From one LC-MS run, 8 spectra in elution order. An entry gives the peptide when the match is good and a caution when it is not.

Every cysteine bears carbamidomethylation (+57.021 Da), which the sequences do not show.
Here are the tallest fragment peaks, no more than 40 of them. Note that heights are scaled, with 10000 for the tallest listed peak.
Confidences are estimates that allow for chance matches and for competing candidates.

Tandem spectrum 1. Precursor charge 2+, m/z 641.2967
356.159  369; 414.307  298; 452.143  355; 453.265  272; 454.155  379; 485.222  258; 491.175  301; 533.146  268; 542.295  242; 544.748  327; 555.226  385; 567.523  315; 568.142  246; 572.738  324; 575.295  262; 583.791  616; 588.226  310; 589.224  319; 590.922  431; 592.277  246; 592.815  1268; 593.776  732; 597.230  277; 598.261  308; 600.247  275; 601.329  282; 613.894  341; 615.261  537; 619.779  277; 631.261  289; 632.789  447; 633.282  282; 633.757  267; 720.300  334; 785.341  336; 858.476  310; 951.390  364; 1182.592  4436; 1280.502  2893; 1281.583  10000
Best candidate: KS(ph)QENLGNPSK (low, 50%); alternatively KSQENLGNPS(ph)K (very low, 10%)
Too few site-determining ions to place the modification firmly.
Fragment annotation, taking the likeliest candidate: {"b8": 951.390, "precursor-NH3++": 632.789, "precursor": 1281.583}

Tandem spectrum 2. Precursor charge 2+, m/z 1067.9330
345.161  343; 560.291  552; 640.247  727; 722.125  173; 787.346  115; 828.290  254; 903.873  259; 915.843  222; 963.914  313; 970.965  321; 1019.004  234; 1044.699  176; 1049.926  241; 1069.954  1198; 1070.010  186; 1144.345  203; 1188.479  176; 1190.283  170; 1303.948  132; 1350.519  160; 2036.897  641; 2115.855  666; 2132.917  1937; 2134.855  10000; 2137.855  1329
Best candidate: IACKS(ph)PPPESMDT(ph)PTSTR (very low, 20%); alternatively IACKS(ph)PPPESMDTPTS(ph)TR (very low, 5%); alternatively IACKSPPPES(ph)MDT(ph)PTSTR (very low, 5%)
Too few site-determining ions to place the modification firmly.
Fragment annotation, taking the likeliest candidate: {"b3": 345.161, "b5": 640.247, "precursor": 2134.855}

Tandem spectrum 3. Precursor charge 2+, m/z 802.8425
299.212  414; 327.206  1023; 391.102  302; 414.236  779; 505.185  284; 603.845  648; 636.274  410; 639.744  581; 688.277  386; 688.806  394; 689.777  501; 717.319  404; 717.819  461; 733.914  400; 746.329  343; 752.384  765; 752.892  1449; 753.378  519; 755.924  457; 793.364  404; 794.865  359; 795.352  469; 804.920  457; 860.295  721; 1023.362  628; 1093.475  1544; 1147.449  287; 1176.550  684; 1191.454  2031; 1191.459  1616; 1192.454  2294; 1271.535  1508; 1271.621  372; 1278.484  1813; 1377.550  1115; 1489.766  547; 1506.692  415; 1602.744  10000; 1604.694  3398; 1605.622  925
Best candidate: NLVSPAYCTQES(ph)R (moderate, 65%); alternatively NLVSPAYCT(ph)QESR (very low, 20%)
Too few site-determining ions to place the modification firmly.
Protein: Gamma-taxilin (TXLNG, Q9NUQ3)
Fragment annotation, taking the likeliest candidate: {"y6": 860.295, "y7": 1023.362, "y9": 1191.454, "y10": 1278.484, "y10++": 639.744, "y11": 1377.550, "b3": 327.206, "b4": 414.236, "y9-H3PO4": 1093.475, "a3": 299.212, "y9 iso1": 1192.454}

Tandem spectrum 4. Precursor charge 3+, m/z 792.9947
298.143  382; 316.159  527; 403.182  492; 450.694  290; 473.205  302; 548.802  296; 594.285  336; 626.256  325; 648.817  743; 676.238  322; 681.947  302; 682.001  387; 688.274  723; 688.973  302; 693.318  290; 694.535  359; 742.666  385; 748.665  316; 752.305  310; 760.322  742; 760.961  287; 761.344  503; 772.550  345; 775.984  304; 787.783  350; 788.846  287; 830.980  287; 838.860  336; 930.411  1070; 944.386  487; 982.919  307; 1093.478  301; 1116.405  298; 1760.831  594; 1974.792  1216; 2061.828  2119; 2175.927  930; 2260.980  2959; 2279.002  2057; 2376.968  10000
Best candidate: none found

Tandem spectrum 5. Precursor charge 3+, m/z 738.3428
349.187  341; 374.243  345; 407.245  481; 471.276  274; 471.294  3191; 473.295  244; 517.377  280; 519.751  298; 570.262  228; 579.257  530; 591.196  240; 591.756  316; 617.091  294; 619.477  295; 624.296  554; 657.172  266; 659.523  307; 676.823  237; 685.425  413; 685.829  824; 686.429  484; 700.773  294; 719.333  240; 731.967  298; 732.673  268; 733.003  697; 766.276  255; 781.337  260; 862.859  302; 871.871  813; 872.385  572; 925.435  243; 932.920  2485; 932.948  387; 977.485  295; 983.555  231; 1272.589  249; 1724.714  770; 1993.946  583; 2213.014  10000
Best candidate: GYKPPDEGPSEY(ph)QTIPLNK (high, 90%)
Elemental formula: C96H146N23O35P
Explained intensity: 71%
Protein: COP9 signalosome complex subunit 5 (COPS5, Q92905)
Order taken from the database: Y2-K3, P4-P9, S10-E11, T14-I15, L17-K19
Fragment annotation: {"y3": 374.243, "y4": 471.294, "y6": 685.425, "y7++": 407.245, "y10": 1272.589, "y16++": 932.920, "y18+++": 719.333, "b3": 349.187, "b11++": 579.257, "b12++": 700.773, "b15++": 871.871, "y8-H2O++": 519.751, "b15-H2O": 1724.714, "b15-H2O++": 862.859, "precursor-NH3+++": 732.673, "precursor": 2213.014}

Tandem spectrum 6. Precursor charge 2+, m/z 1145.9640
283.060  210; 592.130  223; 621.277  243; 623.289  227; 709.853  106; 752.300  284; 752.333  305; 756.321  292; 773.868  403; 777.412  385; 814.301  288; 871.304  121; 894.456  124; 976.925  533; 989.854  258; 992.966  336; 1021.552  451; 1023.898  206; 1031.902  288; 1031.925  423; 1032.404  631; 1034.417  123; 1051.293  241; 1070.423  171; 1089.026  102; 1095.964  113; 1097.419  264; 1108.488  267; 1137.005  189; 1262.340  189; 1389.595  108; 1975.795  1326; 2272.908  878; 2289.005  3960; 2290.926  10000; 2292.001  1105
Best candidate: VESPGTY(ph)QQDPWAMTDEEK (high, 85%)
Elemental formula: C95H140N23O39PS
Explained intensity: 52%
Protein: AH receptor-interacting protein (AIP, O00170)
Order taken from the database: V1-E2, P4-Y7, D10-A13, T15-K19
Fragment annotation: {"y5": 621.277, "y6": 752.300, "y16": 1975.795, "y17++": 1031.902, "b7": 814.301, "b9": 1070.423, "precursor": 2290.926, "y17++ iso1": 1032.404}

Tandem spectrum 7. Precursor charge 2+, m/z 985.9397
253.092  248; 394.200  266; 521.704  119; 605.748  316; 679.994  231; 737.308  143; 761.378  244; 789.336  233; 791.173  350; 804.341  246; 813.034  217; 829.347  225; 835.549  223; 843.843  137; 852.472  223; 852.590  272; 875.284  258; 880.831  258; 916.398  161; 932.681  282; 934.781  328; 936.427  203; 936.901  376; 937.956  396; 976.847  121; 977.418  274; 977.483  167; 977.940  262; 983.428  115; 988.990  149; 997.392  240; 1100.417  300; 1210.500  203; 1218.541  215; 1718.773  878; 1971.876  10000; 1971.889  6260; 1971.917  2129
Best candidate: DHPY(ph)IQYNVLWEEGK (very low, 35%); alternatively DHPYIQY(ph)NVLWEEGK (very low, 25%)
Too few site-determining ions to place the modification firmly.
Fragment annotation, taking the likeliest candidate: {"y6": 761.378, "y13": 1718.773, "b2": 253.092, "b7": 997.392, "b9": 1210.500, "b9++": 605.748, "precursor-NH3++": 977.418}

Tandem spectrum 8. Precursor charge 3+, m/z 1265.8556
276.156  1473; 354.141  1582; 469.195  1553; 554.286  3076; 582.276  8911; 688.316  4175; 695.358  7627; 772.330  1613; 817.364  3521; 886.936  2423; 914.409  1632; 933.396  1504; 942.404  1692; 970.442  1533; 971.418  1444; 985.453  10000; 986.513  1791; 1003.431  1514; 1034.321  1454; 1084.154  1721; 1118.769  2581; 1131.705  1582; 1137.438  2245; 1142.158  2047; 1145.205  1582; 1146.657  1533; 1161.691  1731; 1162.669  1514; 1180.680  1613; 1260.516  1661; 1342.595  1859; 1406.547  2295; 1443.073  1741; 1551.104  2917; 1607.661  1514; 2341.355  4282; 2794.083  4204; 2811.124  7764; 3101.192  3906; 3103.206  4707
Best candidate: (pyro)-QLEDILSTY(ph)CVDNNQGGPGEDGAQGEPAEPEDAEK (low, 55%)
Fragment annotation: {"y2": 276.156, "y6": 688.316, "y7": 817.364, "y9": 985.453, "y29": 3101.192, "y29++": 1551.104, "y30++": 1607.661, "b4": 469.195, "b5": 582.276, "b6": 695.358, "b26": 2811.124, "y19-NH3++": 933.396, "b26-NH3": 2794.083, "a5": 554.286}

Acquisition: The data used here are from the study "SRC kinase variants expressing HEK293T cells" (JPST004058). The biological material was derived from Homo sapiens. The peptides result from digestion with trypsin.